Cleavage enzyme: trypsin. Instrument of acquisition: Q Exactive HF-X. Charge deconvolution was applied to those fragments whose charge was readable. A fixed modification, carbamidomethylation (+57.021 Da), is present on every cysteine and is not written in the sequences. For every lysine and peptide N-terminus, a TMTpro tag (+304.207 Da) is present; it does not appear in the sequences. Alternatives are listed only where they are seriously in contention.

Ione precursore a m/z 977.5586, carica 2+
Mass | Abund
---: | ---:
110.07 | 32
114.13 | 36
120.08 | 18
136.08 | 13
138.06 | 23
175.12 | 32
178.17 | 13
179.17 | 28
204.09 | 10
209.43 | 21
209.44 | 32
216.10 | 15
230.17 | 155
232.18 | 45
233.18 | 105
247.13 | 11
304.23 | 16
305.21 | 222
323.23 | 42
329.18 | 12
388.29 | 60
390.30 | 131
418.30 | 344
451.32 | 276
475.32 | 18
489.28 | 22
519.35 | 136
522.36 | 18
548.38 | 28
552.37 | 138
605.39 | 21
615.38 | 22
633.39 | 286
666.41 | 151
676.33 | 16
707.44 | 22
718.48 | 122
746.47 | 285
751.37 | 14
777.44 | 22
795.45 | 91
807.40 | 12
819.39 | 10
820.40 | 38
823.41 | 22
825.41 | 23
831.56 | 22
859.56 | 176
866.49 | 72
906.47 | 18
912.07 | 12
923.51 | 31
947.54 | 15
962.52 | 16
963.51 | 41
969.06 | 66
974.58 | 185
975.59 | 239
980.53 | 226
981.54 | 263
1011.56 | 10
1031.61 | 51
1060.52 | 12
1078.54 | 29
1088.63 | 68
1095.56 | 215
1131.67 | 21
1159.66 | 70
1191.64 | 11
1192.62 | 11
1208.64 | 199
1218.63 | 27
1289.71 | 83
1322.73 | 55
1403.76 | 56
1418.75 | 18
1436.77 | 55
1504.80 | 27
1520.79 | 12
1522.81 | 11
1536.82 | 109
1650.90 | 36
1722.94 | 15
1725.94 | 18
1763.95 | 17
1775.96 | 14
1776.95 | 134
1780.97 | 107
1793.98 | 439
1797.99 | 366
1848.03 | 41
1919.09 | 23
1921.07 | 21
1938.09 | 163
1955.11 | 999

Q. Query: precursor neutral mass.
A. Neutral mass = 2 × (m/z − 1.00728) = 1953.103 Da.

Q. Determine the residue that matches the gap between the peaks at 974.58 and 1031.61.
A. That is a gap of 57.03, so it matches glycine (G) (residue mass 57.02).

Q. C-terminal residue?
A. K, that is, lysine.

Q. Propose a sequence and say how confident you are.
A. LTNILDGGAENTK
Probability: 99%

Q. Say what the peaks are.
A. 216.10: int. TN, 305.21: tag ion, 329.18: int. TNI, 390.30: a1, 418.30: b1, 451.32: y1, 519.35: b2, 552.37: y2, 605.39: a3, 615.38: b3-H2O, 633.39: b3, 666.41: y3, 718.48: a4, 746.47: b4, 777.44: y4-H2O, 795.45: y4, 831.56: a5, 859.56: b5, 866.49: y5, 923.51: y6, 962.52: y7-H2O, 963.51: y7-NH3, 974.58: b6, 980.53: y7, 981.54: y7+i, 1031.61: b7, 1078.54: y8-NH3, 1088.63: b8, 1095.56: y8, 1131.67: a9, 1159.66: b9, 1208.64: y9, 1418.75: y11-NH3, 1536.82: y12